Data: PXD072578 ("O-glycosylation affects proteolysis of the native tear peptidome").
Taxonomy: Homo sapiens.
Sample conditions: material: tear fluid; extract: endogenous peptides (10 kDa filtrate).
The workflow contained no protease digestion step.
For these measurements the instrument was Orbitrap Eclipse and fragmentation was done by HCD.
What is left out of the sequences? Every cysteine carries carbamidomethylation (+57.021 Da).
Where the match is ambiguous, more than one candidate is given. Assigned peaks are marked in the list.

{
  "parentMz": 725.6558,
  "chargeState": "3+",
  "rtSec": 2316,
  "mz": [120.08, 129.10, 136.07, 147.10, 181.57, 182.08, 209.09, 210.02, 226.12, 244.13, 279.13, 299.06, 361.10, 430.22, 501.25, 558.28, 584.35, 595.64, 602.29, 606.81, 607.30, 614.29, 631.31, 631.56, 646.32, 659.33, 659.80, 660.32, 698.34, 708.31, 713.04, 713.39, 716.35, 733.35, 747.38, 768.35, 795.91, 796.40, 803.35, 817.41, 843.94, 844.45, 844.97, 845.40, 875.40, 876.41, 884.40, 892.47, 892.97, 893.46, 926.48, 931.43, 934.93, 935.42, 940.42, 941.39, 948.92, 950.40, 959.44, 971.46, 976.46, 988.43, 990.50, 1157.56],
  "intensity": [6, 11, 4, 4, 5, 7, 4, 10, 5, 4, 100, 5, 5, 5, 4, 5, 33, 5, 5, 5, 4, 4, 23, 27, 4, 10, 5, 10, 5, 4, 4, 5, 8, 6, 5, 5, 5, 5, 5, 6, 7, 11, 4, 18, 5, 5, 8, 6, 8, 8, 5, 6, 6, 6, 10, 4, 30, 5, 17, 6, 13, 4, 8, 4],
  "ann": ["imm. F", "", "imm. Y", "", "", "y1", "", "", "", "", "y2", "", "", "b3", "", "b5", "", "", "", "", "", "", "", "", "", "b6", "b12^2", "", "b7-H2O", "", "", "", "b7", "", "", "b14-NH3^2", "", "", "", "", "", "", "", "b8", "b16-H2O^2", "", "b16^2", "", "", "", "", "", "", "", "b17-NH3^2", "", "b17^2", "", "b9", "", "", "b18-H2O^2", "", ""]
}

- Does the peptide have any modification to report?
  No, none.

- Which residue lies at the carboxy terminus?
  Tyrosine, i.e. Y.

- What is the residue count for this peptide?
  A total of 19 residues.

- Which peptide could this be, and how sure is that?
  RLCAGTGENKCAFSSQEPY
Conf.: near certain